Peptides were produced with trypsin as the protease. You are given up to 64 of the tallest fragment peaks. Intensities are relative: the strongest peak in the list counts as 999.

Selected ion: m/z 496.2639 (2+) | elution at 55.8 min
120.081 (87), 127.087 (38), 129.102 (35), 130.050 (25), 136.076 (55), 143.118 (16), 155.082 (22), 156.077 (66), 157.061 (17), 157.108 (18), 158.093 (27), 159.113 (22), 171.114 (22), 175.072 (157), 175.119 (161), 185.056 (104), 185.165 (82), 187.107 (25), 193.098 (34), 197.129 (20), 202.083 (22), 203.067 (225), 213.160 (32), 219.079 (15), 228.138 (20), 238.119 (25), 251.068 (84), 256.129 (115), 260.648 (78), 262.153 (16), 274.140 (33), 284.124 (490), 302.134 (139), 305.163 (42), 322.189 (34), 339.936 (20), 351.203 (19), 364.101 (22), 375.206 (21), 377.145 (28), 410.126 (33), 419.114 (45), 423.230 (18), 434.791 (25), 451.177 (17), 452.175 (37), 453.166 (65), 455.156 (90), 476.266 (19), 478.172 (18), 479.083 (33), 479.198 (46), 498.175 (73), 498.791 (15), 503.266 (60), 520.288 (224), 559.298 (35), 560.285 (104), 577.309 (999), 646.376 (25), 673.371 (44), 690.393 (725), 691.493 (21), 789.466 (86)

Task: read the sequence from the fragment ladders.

The precursor is at m/z 496.2639, its charge is 2+, and its neutral mass is 990.513 Da.

Series: y; read from: C-terminus; start: water plus a proton (19.018):
y1 175.119: +156.101 = R
y2 322.189: +147.070 = F
y3 423.230: +101.041 = T
y4 520.288: +97.058 = P
y5 577.309: +57.021 = G
y6 690.393: +113.084 = L/I
y7 789.466: +99.073 = V
MH+ - last y ion: 202.05 = a mass that would fit D + S

b-ion series, N-terminus onward, starting at 1.007 (a proton):
b2 203.067: +202.060 = a mass that would fit A + M, or C + V, or D + S
b3 302.134: +99.067 = V

What the steps support is (202.060 Da)VLGPTFR; they leave the rest open. Each L may be isoleucine.

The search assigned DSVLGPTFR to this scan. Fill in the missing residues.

- DS: calculated 202.059, observed 202.060
Total: 990.513 Da calculated, 990.513 Da from the precursor.

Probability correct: 99%
Interpreted peaks: 120.081 imm. F; 127.087 int(GP-CO); 143.118 int(LG-CO); 155.082 int(GP); 157.108 y1-H2O; 158.093 y1-NH3; 159.113 int(SV-CO); 171.114 int(LG); 175.072 a2; 175.119 y1; 185.056 b2-H2O; 185.165 int(VL-CO); 187.107 int(SV); 203.067 b2; 213.160 int(VL); 238.119 int(GPT-H2O); 256.129 int(GPT); 260.648 y4^2+; 274.140 a3; 284.124 b3-H2O; 302.134 b3; 305.163 y2-NH3; 322.189 y2; 423.230 y3; 503.266 y4-NH3; 520.288 y4; 559.298 y5-H2O; 560.285 y5-NH3; 577.309 y5; 673.371 y6-NH3; 690.393 y6; 789.466 y7